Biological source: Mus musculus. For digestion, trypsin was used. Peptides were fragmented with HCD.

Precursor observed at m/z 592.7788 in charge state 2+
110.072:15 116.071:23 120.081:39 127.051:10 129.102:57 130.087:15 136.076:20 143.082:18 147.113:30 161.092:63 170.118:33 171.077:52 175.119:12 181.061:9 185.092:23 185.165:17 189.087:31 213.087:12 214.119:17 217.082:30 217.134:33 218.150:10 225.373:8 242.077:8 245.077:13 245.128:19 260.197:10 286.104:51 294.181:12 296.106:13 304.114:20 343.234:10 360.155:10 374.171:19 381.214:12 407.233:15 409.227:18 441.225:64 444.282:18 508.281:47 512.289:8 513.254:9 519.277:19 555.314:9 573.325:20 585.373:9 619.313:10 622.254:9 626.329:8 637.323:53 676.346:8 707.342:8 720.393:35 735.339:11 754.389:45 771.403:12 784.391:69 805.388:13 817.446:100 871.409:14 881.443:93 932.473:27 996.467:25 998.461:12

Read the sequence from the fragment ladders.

The precursor appears at m/z 592.7788 with charge 2+; its neutral mass is 1183.543 Da.

The y ions, taken from the C-terminus, build up from water plus a proton (19.018):
y1 147.113: +128.095 = K
y2 260.197: +113.084 = L/I
y3 407.233: +147.036 = M(+15.99)
y4 508.281: +101.048 = T
y5 637.323: +129.042 = E
y6 784.391: +147.068 = F
y7 881.443: +97.052 = P
y8 996.467: +115.024 = D
From the final y ion to the whole peptide (MH+): 188.08 = a gap, perhaps S + T

From the N-terminus, the b series, with one proton (1.007) as its origin:
b2 189.087: +188.080 = a gap, perhaps G + M, or S + T
b3 304.114: +115.027 = D

These singly charged ions give only part of the sequence: [188.080 Da]DPFETM(ox)LK. Each L may be isoleucine.

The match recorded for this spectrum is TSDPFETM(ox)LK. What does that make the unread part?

188.080 = TS (calculated 188.080)
Its calculated mass is 1183.543 Da, and the precursor gives 1183.543.

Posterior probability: 0.99
Interpreted peaks: 120.081 imm. F; 129.102 y1-H2O; 130.087 y1-NH3; 147.113 y1; 161.092 a2; 171.077 b2-H2O; 185.092 int DP-CO; 189.087 b2; 213.087 int DP; 217.134 int PF-CO; 245.128 int PF; 260.197 y2; 286.104 b3-H2O; 304.114 b3; 343.234 y3-CH4SO; 360.155 int DPF; 374.171 int PFE; 407.233 y3; 409.227 y7-CH4SO²⁺; 441.225 y7²⁺; 444.282 y4-CH4SO; 508.281 y4; 573.325 y5-CH4SO; 619.313 y5-H2O; 622.254 int PFETM(ox); 637.323 y5; 720.393 y6-CH4SO; 735.339 int PFETM(ox)L; 784.391 y6; 817.446 y7-CH4SO; 881.443 y7; 932.473 y8-CH4SO; 996.467 y8